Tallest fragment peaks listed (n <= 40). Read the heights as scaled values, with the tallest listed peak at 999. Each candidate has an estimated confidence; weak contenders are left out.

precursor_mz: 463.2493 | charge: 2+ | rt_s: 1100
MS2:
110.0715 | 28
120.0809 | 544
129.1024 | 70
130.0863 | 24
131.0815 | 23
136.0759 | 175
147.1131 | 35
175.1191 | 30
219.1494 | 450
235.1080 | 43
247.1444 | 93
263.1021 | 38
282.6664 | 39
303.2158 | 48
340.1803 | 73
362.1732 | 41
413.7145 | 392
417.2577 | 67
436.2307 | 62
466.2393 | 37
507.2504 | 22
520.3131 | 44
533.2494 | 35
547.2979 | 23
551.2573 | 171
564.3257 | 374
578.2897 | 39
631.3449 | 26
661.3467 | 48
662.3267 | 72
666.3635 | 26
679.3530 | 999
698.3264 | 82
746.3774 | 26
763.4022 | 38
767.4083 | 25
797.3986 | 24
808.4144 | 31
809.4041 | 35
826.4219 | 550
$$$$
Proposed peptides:
1. VFDFNRK 0.99
Mods: none; Intensity explained: 82%; Bonds covered: 6 of 6; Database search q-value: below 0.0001; Precursor neutral mass: 924.484 Da; Order taken from the database: none
Assigned peaks: {"imm F": 120.0809, "y1-H2O": 129.1024, "y1-NH3": 130.0863, "y1": 147.1131, "a2": 219.1494, "int FD-CO": 235.1080, "b2": 247.1444, "int FD": 263.1021, "y4 2+": 282.6664, "y2": 303.2158, "y5 2+": 340.1803, "b3": 362.1732, "y6 2+": 413.7145, "y3": 417.2577, "int DFNR": 533.2494, "y4-NH3": 547.2979, "y4": 564.3257, "y5-H2O": 661.3467, "y5-NH3": 662.3267, "y5": 679.3530, "y6-H2O": 808.4144, "y6": 826.4219}

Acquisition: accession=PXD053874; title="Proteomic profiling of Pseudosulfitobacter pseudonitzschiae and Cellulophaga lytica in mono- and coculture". The study covers Cellulophaga lytica and Pseudosulfitobacter pseudonitzschiae. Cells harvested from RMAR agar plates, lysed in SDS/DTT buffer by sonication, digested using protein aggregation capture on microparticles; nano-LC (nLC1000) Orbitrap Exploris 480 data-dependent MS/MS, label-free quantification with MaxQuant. The sample: material: cells from agar colonies; medium: RMAR agar (1.2% agar). The proteins were cleaved with trypsin. Note that the data were acquired on Orbitrap Exploris 480 with HCD fragmentation.